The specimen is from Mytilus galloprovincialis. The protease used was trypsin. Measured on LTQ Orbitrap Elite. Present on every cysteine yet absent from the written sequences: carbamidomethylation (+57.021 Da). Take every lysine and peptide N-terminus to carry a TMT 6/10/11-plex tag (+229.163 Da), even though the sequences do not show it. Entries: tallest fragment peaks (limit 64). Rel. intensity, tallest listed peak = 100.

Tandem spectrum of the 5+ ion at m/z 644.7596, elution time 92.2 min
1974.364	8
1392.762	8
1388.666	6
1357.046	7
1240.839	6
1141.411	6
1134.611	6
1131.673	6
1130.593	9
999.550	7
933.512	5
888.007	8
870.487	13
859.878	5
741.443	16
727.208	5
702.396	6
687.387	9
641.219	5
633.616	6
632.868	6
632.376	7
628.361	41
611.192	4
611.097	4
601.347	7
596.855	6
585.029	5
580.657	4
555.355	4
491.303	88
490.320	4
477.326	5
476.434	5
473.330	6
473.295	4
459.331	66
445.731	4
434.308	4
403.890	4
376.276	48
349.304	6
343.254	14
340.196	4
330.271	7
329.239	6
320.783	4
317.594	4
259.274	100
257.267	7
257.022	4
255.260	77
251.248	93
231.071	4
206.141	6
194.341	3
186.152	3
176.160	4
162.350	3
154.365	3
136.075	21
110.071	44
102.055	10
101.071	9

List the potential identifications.
LAKEEYAEQTQKDQELHDK (0.99)

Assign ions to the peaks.
101.071	Imm-Q
102.055	Imm-E
110.071	Imm-H
136.075	Imm-Y
343.254	b1
376.276	y1
473.295	y2-H2O
491.303	y2
596.855	b6²⁺
601.347	internal QKD
628.361	y3
632.376	b7²⁺
687.387	internal AKEE
702.396	internal TQKD
741.443	y4
870.487	y5